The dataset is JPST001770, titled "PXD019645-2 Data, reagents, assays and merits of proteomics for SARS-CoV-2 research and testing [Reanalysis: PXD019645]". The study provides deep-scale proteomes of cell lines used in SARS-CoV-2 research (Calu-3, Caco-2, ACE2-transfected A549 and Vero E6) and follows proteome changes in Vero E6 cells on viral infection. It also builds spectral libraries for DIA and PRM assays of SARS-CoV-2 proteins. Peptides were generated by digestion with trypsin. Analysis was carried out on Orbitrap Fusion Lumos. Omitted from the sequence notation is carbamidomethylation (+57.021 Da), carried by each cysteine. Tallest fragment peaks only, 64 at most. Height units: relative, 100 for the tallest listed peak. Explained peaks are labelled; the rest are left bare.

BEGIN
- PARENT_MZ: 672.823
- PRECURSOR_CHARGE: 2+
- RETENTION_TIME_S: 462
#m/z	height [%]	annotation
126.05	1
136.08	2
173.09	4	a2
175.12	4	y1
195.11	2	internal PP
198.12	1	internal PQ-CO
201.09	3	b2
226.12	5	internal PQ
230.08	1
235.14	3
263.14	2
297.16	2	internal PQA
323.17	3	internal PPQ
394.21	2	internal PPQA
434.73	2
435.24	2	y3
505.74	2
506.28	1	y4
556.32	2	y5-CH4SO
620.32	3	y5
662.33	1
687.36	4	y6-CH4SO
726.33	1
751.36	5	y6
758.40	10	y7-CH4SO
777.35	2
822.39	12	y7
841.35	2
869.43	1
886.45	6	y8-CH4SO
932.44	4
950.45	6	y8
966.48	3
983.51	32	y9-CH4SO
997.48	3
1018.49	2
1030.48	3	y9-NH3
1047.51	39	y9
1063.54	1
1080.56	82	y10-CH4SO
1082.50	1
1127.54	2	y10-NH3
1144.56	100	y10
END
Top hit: AEPPQAMNALM(+15.99)R
Estimated probability: 99%
Formula: C55H93N17O18S2
Calculated mass: 1343.6326 Da
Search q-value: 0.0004
Residues the ladder does not order: A1-E2, L10-M11